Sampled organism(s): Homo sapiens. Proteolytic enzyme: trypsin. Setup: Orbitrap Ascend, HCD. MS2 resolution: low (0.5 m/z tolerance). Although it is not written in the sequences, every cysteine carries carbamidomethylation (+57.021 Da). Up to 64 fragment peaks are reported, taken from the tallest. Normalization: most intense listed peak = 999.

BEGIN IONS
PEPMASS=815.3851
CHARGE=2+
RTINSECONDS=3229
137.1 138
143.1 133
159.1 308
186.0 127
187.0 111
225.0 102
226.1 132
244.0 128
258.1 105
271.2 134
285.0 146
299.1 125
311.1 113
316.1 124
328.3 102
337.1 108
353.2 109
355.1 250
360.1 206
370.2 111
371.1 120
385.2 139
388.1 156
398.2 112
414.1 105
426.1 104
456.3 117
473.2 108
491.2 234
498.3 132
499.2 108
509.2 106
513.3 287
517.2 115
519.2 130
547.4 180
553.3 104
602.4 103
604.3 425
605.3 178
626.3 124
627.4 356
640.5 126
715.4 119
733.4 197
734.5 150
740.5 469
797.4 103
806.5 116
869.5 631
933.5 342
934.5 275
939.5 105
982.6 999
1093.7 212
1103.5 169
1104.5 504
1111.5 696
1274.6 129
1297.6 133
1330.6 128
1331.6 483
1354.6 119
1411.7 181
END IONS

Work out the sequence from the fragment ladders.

The precursor at m/z 815.3851 with charge 2+ has a neutral mass of 1628.756 Da.

y ions in order from the C-terminus, measured from water plus a proton (19.018):
y? 226.1: +207.1 = an open gap
y? 456.3: +230.2 = possibly D + D, or E + T, or M + V
y? 513.3: +57.0 = G
y? 627.4: +114.1 = N
y? 740.5: +113.1 = L/I
y? 869.5: +129.0 = E
y? 982.6: +113.1 = L/I
y? 1111.5: +128.9 = E
y? 1297.6: +186.1 = W
y? 1354.6: +57.0 = G
y? 1411.7: +57.1 = G
The whole peptide (MH+) lies 218.1 above the last y ion, matching possibly A + F, or A + M(+15.99), or M + S

Reading, N- to C-terminus: [218.1]GGWELELNG[230.2][207.1] (unresolved stretches are given as masses). L stands for leucine or isoleucine, which have the same mass.

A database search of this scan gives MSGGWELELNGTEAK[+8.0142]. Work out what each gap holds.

MS accounts for the 218.1 gap (calc. 218.073).
TE accounts for the 230.2 gap (calc. 230.090).
AK[+8.0142] accounts for the 207.1 gap (calc. 207.146).
The whole peptide comes to 1628.760 Da, against 1628.756 measured.

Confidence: 0.99
Fragment assignments: 137.1 is y1-H2O, 159.1 is immonium W, 226.1 is y2, 258.1 is b3-H2O, 456.3 is y4, 491.2 is a5, 513.3 is y5, 519.2 is b5, 627.4 is y6, 740.5 is y7, 806.5 is p-H2O^2+, 869.5 is y8, 982.6 is y9, 1111.5 is y10, 1297.6 is y11, 1354.6 is y12, 1411.7 is y13